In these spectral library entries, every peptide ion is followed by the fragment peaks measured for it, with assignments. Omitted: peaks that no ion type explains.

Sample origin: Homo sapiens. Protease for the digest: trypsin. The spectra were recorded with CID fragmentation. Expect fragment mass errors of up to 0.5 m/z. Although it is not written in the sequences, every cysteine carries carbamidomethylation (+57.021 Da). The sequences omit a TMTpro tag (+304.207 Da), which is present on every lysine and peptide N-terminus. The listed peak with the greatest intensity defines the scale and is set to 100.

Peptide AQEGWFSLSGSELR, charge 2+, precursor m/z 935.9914
[288.3, 35] <y2>
[376.3, 83] <b1>
[504.3, 54] <y4 or b2>
[633.5, 100] <b3>
[648.4, 50] <y6>
[761.5, 39] <y7>
[848.5, 83] <y8>
[876.6, 43] <b5>
[995.7, 74] <y9 or a6>
[1023.6, 58] <b6>
[1206.8, 58] <b8-NH3>
[1238.8, 69] <y11>
Confidence in the match: high, 99%